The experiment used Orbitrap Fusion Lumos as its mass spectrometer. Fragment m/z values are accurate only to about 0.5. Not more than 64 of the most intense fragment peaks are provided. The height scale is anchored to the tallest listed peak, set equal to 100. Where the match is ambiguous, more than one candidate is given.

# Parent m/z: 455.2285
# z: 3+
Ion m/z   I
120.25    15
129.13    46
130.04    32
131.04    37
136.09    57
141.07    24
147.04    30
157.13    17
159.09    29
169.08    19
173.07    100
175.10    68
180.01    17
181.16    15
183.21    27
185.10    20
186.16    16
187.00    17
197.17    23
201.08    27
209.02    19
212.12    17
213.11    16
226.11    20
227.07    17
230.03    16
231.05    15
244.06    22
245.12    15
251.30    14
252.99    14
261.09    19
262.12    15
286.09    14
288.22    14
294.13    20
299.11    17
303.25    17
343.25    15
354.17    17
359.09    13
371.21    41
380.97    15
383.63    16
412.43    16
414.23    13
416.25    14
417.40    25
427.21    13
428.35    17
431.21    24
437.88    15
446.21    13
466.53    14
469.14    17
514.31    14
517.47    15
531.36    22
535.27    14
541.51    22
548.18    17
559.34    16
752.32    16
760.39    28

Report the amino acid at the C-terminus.
R (arginine).

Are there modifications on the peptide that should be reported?
Yes, the peptide is modified: oxidation on M6.

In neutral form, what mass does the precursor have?
A neutral mass of 1362.664 Da follows from (m/z − 1.00728) × 3.

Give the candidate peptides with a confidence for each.
SLEPLM[Oxidation]EMNKR
Certainty: 0.90
Alternative assignments: SLEPLMEM[Oxidation]NKR (confidence 0.05)
The peaks do not settle the modification site.

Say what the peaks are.
175.10 y(1); 303.25 y(2); 417.40 y(3); 548.18 y(4); 469.14 y(7)(2+); 201.08 b(2); 427.21 b(4); 173.07 a(2)